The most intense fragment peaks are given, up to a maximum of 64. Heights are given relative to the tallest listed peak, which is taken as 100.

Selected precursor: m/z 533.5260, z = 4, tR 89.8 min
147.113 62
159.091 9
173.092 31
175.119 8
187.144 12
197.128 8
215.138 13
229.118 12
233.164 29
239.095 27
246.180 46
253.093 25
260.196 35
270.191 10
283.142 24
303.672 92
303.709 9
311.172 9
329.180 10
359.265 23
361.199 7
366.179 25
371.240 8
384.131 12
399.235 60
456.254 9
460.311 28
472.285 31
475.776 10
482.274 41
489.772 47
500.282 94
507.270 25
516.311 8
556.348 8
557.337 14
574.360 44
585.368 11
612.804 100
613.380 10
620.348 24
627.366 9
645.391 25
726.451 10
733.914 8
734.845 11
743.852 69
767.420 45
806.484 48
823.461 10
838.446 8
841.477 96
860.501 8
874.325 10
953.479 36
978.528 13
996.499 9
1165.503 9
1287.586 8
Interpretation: RLETILDHMDFDANTLVK (confident, 99%)
Chemical formula: C93H151N25O30S; Error: -1.4 ppm; Intensity explained: 62%; Cleavages seen: 13 of 17; Source protein: DNA repair protein RecN (recN, A0AAX1K0N0); Protein's organism: Streptococcus mutans; Observed mass: 2130.075 Da; Order not fixed by the main ion series: R1-L2, M9-D10, F11-D12
Fragment assignments:
147.113  y1
187.144  internal TI-CO
197.128  internal TI-H2O
215.138  internal TI
229.118  internal LD
246.180  y2
253.093  internal DH
270.191  b2
311.172  internal NTL-H2O
329.180  internal NTL
359.265  y3
366.179  internal LDH
371.240  a3
384.131  internal DHM
399.235  b3
460.311  y4
472.285  a4
482.274  b4-H2O
489.772  b8^2
500.282  b4
556.348  y5-H2O
574.360  y5
612.804  b10^2
645.391  y6
726.451  b6
734.845  b12-H2O^2
743.852  b12^2
823.461  b7-H2O
841.477  b7
978.528  b8

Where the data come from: The sample was obtained from Streptococcus mutans serotype C. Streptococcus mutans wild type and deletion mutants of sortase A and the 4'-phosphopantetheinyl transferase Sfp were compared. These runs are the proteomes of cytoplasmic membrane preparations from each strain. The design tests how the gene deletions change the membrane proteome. Experimental condition: material: cytoplasmic membrane; medium: Terleckyj defined medium; genotype: wild type. Protein digestion was performed with trypsin. Measured on Q Exactive HF.